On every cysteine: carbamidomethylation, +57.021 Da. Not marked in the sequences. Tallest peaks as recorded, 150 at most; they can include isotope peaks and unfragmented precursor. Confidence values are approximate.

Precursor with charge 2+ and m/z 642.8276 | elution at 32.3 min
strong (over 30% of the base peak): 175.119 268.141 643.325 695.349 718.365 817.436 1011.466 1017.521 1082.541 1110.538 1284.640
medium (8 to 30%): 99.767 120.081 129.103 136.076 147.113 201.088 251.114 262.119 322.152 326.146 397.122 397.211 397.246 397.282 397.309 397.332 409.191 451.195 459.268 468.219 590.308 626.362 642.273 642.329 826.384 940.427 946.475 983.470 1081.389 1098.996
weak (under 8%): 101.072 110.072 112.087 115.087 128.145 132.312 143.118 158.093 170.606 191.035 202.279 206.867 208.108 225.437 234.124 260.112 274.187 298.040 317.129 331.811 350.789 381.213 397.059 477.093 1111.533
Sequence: (pyro)-QRAEVQMNAVR
Probability correct: 0.99
Modified residues: cyclisation to pyroglutamate on the N-terminus
Matched intensity: 64%
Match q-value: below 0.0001
Measured neutral mass: 1283.641 Da
Labelled peaks: 175.119 = y1, 274.187 = y2, 459.268 = y4, 590.308 = y5, 718.365 = y6, 817.436 = y7, 946.475 = y8, 1017.521 = y9, 268.141 = b2, 468.219 = b4, 695.349 = b6, 826.384 = b7, 940.427 = b8, 1011.466 = b9, 1110.538 = b10, 158.093 = y1-NH3, 251.114 = b2-NH3, 322.152 = b3-NH3, 451.195 = b4-NH3, 983.470 = a9, 1082.541 = a10, 1284.640 = precursor, 201.088 = internal-AE, 317.129 = internal-MNA, 101.072 = imm. Q, 112.087 = imm. R-NH3, 1111.533 = b10 M+1

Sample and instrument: Sampled organism(s): Schistosoma mansoni. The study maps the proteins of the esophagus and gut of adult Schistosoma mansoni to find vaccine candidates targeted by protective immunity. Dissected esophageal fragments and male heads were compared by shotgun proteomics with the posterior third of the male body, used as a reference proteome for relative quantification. Sample conditions: material: esophageal fragment; time: adult, 45 days after mouse infection. Protein cleavage by trypsin.